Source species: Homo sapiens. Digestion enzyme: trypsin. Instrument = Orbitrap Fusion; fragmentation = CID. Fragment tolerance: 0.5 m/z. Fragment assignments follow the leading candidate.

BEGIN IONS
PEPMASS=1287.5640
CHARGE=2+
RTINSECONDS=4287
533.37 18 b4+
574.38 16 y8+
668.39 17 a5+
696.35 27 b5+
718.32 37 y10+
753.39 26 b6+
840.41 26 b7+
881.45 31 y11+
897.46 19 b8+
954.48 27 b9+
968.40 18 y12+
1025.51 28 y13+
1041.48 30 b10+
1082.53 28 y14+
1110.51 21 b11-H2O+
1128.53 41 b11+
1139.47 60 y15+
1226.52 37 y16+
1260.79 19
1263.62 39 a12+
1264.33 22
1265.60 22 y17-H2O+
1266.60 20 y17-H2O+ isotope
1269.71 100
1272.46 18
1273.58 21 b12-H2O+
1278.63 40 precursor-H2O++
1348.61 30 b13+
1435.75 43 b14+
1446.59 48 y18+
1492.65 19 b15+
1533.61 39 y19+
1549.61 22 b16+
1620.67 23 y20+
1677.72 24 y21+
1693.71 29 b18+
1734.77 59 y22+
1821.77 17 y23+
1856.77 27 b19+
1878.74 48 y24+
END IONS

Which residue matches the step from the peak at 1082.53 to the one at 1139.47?
The gap equals 56.94 and corresponds to glycine (G), which has a residue mass of 57.02.

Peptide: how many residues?
A total of 29 residues.

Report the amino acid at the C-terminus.
R, arginine.

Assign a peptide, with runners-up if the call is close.
[TMTpro]-GGGGYGSGGSSYGSGGGSYGSGGGGGGGR (0.99)